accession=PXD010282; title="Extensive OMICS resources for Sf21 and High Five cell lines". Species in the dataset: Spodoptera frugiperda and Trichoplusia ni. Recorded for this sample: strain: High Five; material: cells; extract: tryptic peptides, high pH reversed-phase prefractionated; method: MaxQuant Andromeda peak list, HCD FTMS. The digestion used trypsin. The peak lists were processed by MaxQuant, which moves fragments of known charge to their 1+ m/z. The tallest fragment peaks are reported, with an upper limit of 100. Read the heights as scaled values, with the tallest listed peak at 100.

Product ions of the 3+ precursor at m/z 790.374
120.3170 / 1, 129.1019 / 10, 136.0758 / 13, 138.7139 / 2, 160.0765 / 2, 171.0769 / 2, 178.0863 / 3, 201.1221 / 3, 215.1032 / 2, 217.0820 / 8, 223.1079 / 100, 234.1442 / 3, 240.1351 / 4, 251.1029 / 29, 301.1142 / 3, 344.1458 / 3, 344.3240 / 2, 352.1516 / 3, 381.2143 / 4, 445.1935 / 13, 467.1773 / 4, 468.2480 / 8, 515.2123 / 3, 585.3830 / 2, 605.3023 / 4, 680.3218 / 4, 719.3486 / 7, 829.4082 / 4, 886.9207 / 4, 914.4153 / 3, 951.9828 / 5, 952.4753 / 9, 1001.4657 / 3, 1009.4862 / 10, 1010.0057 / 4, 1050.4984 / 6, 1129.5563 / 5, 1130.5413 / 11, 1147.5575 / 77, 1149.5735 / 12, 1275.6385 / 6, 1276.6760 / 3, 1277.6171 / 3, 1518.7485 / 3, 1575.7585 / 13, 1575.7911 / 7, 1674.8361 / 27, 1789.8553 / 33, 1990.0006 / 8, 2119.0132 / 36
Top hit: SYTDIDVGNEKPSMLNHSFSK
Estimated confidence: 99%
Elemental formula: C102H157N27O36S
Calculated mass: 2368.1005 Da
Bonds covered: 15 of 20
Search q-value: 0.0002
Source protein: Cytokine-like nuclear factor N-PAC (LOC113502935, A0A7E5WIG1)
Protein positions: 183-203
Neutral mass: 2368.100 Da
Fragment annotation:
  129.1019 y1-H2O
  136.0758 imm(Y)
  215.1032 int(DV)
  217.0820 int(TD)
  223.1079 a2
  234.1442 y2
  251.1029 b2
  301.1142 int(GNE)
  344.1458 int(DID)
  352.1516 b3
  381.2143 y3
  445.1935 int(TDID)
  467.1773 b4
  468.2480 y4
  605.3023 y5
  680.3218 int(PSMLNH)
  719.3486 y6
  829.4082 y15-NH3²⁺
  886.9207 y16-NH3²⁺
  951.9828 y17²⁺
  1009.4862 y18²⁺
  1050.4984 y9
  1129.5563 y10-H2O
  1130.5413 y10-NH3
  1147.5575 y10
  1275.6385 y11
  1518.7485 y13
  1575.7585 y14
  1674.8361 y15
  1789.8553 y16
  2119.0132 y19